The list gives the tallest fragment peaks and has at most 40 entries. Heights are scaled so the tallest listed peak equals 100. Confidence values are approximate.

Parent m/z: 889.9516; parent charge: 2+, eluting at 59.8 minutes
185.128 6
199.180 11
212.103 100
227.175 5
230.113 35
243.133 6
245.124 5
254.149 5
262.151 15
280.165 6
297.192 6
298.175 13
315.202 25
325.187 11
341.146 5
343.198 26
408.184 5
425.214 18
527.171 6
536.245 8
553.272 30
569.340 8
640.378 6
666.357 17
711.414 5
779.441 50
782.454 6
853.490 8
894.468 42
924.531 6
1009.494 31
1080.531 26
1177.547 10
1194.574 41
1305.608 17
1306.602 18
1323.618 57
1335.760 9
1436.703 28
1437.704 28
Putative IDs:
1. GTALIENADDLIQYSR (prob. 99%)
Elemental formula: C76H123N21O28
Calculated monoisotopic mass: 1777.8846 Da
Intensity explained: 88%
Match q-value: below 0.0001
Interpreted peaks:
185.128 6 int(AL)
199.180 11 int(LI-CO)
212.103 100 b3-H2O
227.175 5 int(LI)
230.113 35 b3
243.133 6 int(IE)
245.124 5 y2-NH3
254.149 5 unassigned
262.151 15 y2
280.165 6 unassigned
297.192 6 unassigned
298.175 13 unassigned
315.202 25 a4
325.187 11 b4-H2O
341.146 5 unassigned
343.198 26 b4
408.184 5 y3-NH3
425.214 18 y3
527.171 6 unassigned
536.245 8 y4-NH3
553.272 30 y4
569.340 8 unassigned
640.378 6 unassigned
666.357 17 y5
711.414 5 unassigned
779.441 50 y6
782.454 6 unassigned
853.490 8 unassigned
894.468 42 y7
924.531 6 unassigned
1009.494 31 y8
1080.531 26 y9
1177.547 10 y10-NH3
1194.574 41 y10
1305.608 17 y11-H2O
1306.602 18 y11-NH3
1323.618 57 y11
1335.760 9 unassigned
1436.703 28 y12
1437.704 28 y12 isotope

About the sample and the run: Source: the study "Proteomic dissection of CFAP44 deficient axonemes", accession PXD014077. The sample under study is from Leishmania mexicana MHOM/GT/2001/U1103. Sample conditions: strain: MHOM/GT/2001/U1103 Cas9 T7; material: flagellar skeletons (axonemes) of promastigotes; genotype: parental (Cas9 T7); extract: detergent- and salt-insoluble flagellar skeleton fraction. Digestion: trypsin. Instrument used: Q Exactive. Fragmentation used: HCD.